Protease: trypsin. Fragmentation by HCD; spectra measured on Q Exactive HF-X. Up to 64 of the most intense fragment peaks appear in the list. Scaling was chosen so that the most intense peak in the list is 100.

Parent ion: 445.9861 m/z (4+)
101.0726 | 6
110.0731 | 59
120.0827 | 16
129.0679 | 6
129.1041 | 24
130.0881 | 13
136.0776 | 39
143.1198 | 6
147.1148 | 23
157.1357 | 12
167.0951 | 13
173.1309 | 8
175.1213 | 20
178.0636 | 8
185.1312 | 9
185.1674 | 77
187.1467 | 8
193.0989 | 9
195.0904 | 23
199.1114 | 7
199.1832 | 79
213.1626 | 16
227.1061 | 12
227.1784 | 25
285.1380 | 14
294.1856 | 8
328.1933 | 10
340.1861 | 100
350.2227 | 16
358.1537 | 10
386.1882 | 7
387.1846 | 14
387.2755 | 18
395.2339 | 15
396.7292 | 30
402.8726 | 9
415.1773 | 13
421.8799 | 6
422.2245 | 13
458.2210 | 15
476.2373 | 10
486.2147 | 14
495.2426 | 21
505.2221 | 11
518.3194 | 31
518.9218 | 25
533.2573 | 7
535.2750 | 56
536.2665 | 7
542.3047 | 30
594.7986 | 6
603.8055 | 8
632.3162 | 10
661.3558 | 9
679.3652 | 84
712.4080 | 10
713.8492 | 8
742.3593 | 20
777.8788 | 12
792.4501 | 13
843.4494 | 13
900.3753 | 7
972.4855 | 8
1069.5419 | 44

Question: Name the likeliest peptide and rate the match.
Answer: LLAGYGHPEMGHMLVR
Reliability: firm, 99%

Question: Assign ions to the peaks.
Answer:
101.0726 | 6 [int(AG-CO)]
110.0731 | 59 [H immonium]
120.0827 | 16 [n/a]
129.0679 | 6 [int(AG)]
129.1041 | 24 [n/a]
130.0881 | 13 [n/a]
136.0776 | 39 [Y immonium]
143.1198 | 6 [n/a]
147.1148 | 23 [n/a]
157.1357 | 12 [int(LA-CO)]
167.0951 | 13 [int(GH-CO)]
173.1309 | 8 [n/a]
175.1213 | 20 [y1]
178.0636 | 8 [n/a]
185.1312 | 9 [int(LA)]
185.1674 | 77 [n/a]
187.1467 | 8 [n/a]
193.0989 | 9 [n/a]
195.0904 | 23 [int(GH)]
199.1114 | 7 [int(PE-CO)]
199.1832 | 79 [a2]
213.1626 | 16 [n/a]
227.1061 | 12 [int(PE)]
227.1784 | 25 [b2]
285.1380 | 14 [n/a]
294.1856 | 8 [n/a]
328.1933 | 10 [y5++]
340.1861 | 100 [n/a]
350.2227 | 16 [n/a]
358.1537 | 10 [int(YGH)]
386.1882 | 7 [n/a]
387.1846 | 14 [n/a]
387.2755 | 18 [y3]
395.2339 | 15 [n/a]
396.7292 | 30 [n/a]
402.8726 | 9 [y10+++]
415.1773 | 13 [int(GYGH)]
421.8799 | 6 [y11+++]
422.2245 | 13 [y7++]
458.2210 | 15 [n/a]
476.2373 | 10 [y12+++]
486.2147 | 14 [n/a]
495.2426 | 21 [y13+++]
505.2221 | 11 [n/a]
518.3194 | 31 [y4]
518.9218 | 25 [y14+++]
533.2573 | 7 [n/a]
535.2750 | 56 [y9++]
536.2665 | 7 [n/a]
542.3047 | 30 [n/a]
594.7986 | 6 [y10-H2O++]
603.8055 | 8 [y10++]
632.3162 | 10 [y11++]
661.3558 | 9 [n/a]
679.3652 | 84 [n/a]
712.4080 | 10 [y6]
713.8492 | 8 [y12++]
742.3593 | 20 [y13++]
777.8788 | 12 [y14++]
792.4501 | 13 [n/a]
843.4494 | 13 [y7]
900.3753 | 7 [n/a]
972.4855 | 8 [y8]
1069.5419 | 44 [y9]
Looks chimeric with: VIHFTFK, 2+, precursor 446.26. Ions: 147.1148 = y1; 213.1626 = b2; 294.1856 = y2; 350.2227 = b3; 395.2339 = y3; 542.3047 = y4; 679.3652 = y5; 792.4501 = y6